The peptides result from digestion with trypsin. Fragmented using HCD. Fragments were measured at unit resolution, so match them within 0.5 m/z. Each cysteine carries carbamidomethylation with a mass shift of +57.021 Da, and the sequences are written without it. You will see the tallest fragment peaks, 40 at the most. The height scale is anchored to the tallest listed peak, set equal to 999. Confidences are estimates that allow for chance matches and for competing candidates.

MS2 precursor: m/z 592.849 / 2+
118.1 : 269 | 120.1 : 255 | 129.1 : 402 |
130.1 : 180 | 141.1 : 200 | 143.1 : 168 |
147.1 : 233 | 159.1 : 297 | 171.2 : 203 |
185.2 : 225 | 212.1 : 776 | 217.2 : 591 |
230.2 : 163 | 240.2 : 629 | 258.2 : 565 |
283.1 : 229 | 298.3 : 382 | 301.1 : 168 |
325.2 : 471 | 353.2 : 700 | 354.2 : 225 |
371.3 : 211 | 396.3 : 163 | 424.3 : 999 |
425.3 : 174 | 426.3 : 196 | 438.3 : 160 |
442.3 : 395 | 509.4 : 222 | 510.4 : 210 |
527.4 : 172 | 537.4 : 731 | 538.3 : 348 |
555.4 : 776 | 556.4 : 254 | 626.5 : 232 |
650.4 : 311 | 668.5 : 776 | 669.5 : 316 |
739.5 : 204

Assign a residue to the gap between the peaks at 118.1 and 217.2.
A difference of 99.1 is observed; it matches valine (V), residue mass 99.1.

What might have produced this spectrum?
  EQLALIAGTAVV (prob. 0.99)

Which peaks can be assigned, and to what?
b4-H2O (424.3), b5 (555.4), b6 (668.5), b5-H2O (537.4), b3-H2O (353.2), b2-H2O (240.2), y2 (217.2), b2 (258.2), b4 (442.3), b5-H2O M+1 (538.3), b6 M+1 (669.5), b6-H2O (650.4), y1 (118.1), b5 M+1 (556.4), b3 (371.3), b7 (739.5), a5 (527.4), a2 (230.2)

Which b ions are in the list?
b2, b3, b4, b5, b6 and b7.

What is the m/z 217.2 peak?
m/z: 217.2 | Ion: y2 | Description: the last 2 residues (VV), charge 1+

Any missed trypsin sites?
No.

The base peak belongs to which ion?
The peak at m/z 424.3 belongs to b4-H2O, i.e. the first 4 residues (EQLA), charge 1+ after loss of water.